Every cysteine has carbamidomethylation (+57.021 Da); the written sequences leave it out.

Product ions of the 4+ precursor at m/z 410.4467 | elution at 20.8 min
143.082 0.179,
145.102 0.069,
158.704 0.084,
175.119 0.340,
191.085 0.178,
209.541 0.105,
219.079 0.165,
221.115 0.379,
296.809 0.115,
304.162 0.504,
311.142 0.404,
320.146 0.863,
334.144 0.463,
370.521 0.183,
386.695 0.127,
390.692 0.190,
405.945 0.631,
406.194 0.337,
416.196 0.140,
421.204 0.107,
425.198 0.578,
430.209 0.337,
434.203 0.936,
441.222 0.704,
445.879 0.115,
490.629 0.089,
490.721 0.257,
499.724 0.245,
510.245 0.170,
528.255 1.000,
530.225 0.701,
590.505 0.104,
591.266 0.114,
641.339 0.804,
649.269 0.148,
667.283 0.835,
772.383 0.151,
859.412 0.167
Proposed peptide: ERQ[Deamidated]DHLSMLSHER
Confidence in the match: probable
Precursor error: -0.2 ppm
Bond coverage: 9 of 12
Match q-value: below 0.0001
From protein: Probable acetyl-CoA acetyltransferase (FEAC_16510, A0A0D8FTW0)
Taxon: Ferrimicrobium acidiphilum
Stretches of unproven order: E1-D4
Interpreted peaks:
175.119: y1
191.085: int SM-CO
219.079: int SM
221.115: y3(2+)
304.162: y2
334.144: b5(2+)
370.521: y9(3+)
386.695: y6(2+)
390.692: b6(2+)
405.945: p-H2O(4+)
406.194: p-NH3(4+)
421.204: y7-H2O(2+)
425.198: b7-H2O(2+)
430.209: y7(2+)
434.203: b7(2+)
441.222: y3
445.879: b11(3+)
490.721: b8-H2O(2+)
499.724: b8(2+)
510.245: y4-H2O
528.255: y4
530.225: b4
591.266: b10-NH3(2+)
641.339: y5
649.269: b5-H2O
667.283: b5
772.383: y6
859.412: y7

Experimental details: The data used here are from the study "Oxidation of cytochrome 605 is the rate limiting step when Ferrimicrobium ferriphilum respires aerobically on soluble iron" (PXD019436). The sample material stems from Ferrimicrobium acidiphilum DSM 19497. The study asks which respiratory proteins let the acidophilic actinobacterium Ferrimicrobium acidiphilum oxidise extracellular ferrous iron, combining in situ absorbance kinetics on intact cells with genomic and proteomic analysis. For the proteome, a single cell pellet was digested and fractionated offline into 12 fractions, each analysed by LC-MS/MS. Recorded for this sample: strain: DSM 19497; material: cells. Digestion protease: trypsin. Instrument used: Orbitrap Fusion. Fragmentation used: HCD.